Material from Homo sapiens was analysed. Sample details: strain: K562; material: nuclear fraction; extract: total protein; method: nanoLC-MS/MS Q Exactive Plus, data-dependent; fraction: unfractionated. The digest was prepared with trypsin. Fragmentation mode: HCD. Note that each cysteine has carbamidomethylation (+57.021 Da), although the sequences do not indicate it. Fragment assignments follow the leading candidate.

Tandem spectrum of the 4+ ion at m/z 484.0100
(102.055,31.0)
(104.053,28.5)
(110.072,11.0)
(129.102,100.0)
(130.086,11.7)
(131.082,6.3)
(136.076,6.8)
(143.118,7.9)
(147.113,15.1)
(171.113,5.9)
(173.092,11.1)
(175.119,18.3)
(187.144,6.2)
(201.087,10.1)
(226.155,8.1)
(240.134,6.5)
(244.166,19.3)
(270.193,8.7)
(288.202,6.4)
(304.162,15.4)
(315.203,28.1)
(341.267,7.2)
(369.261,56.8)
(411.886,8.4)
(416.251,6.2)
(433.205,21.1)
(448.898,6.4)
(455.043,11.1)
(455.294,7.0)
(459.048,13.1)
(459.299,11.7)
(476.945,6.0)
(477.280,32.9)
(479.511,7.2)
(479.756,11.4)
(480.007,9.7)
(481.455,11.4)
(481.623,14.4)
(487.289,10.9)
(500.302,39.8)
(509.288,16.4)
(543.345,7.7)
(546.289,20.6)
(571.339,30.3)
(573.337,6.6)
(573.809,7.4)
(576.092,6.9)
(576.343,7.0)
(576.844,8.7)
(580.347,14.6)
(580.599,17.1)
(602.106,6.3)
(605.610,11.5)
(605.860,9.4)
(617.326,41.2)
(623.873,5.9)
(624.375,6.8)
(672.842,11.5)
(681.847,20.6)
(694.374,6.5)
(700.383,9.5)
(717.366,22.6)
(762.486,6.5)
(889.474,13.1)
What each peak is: 102.055 = imm E; 104.053 = imm M; 173.092 = AE-CO internal; 175.119 = y1; 201.087 = AE internal; 270.193 = b2; 304.162 = y2; 341.267 = a3; 369.261 = b3; 411.886 = y10+++; 433.205 = y3; 479.511 = precursor-H2O++++; 479.756 = precursor-NH3++++; 480.007 = precursor-NH3++++ isotope; 500.302 = b4; 509.288 = y8++; 543.345 = a5; 546.289 = y4; 571.339 = b5; 573.809 = y9++; 617.326 = y10++; 672.842 = y11-H2O++; 681.847 = y11++; 694.374 = b12++; 700.383 = b6; 717.366 = y12++; 889.474 = y7
Proposed peptide: RLVMAESEKSQKLEER (confidence 99%)
Mods: none
Calculated monoisotopic mass: 1932.0099 Da
Error: +0.5 ppm
Intensity explained: 51%
Backbone bonds with an ion: 12 of 15
Protein match: Nuclear mitotic apparatus protein 1 (NUMA1, Q14980)
Protein positions: 1253-1268
Species: Homo sapiens